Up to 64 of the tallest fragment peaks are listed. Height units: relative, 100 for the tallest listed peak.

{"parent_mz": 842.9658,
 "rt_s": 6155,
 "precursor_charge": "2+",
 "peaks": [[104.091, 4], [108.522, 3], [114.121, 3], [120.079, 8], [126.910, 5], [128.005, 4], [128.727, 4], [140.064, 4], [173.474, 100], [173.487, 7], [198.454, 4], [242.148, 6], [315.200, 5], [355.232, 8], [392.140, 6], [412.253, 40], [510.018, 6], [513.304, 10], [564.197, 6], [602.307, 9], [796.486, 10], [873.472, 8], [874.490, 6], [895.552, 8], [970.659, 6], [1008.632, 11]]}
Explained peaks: 120.079 imm. F, 315.200 y3, 392.140 int. DFE, 412.253 y4, 513.304 y5, 564.197 b5, 796.486 y8, 895.552 y9, 1008.632 y10
Possible sequences: {"GDFEDILVALVTPPAK": 0.90}
Formula: C78H125N17O24 | Theoretical neutral mass: 1683.9083 Da | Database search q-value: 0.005 | Neutral mass: 1683.917 Da | Order not shown by the fragments: G1-D5, A9-V11, P14-K16

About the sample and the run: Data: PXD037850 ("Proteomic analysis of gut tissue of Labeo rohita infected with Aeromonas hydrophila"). The sample was prepared from Labeo rohita. Sample details: material: intestine tissue; treatment: vehicle (PBS injection); time: 48 hours post infection. Protein cleavage by trypsin. Which instrument and fragmentation? Orbitrap Fusion and HCD.